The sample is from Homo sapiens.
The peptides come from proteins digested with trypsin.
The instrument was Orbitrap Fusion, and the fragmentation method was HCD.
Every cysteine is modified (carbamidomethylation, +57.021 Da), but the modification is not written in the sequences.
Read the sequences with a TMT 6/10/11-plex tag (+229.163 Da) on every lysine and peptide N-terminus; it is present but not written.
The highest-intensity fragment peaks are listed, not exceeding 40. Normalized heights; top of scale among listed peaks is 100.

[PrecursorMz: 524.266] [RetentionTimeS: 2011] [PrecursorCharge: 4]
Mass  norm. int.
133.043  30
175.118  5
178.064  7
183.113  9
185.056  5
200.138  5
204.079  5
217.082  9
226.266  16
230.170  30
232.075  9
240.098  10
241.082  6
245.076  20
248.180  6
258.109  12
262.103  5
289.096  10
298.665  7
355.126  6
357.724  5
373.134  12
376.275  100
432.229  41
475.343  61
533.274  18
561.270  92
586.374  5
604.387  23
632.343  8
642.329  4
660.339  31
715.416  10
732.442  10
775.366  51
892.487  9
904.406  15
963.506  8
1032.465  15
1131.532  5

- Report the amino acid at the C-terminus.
  K = lysine.

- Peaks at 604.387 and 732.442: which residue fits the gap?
  Between the peaks lies a gap of 128.055, matching glutamine (Q), for which the residue mass is 128.059.

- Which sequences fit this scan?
  SDEVDEQVACQEVK
Estimated confidence: 99%
Close rivals: nothing close

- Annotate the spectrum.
  376.275 y1 | 561.270 b3 | 475.343 y2 | 775.366 b5 | 432.229 b2 | 660.339 b4 | 133.043 immonium C(cam) | 230.170 cleaved tag | 604.387 y3 | 245.076 internal-DE | 533.274 a3 | 904.406 b6 | 1032.465 b7 | 373.134 internal-DEQ | 258.109 internal-EQ | 715.416 y4-NH3 | 732.442 y4 | 240.098 internal-EQ-H2O | 289.096 internal-CQ | 217.082 internal-DE-CO | 232.075 internal-AC | 963.506 y6 | 632.343 a4 | 355.126 internal-DEQ-H2O | 1131.532 b8 | 357.724 y4-H2O++ | 586.374 y3-H2O | 204.079 internal-AC-CO | 642.329 b4-H2O

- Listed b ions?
  b2, b3, b4, b5, b6, b7 and b8.

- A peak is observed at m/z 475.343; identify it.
  At m/z 475.343: y2, corresponding to the last 2 residues (VK), charge 1+.

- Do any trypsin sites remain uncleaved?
  Missed sites: 0.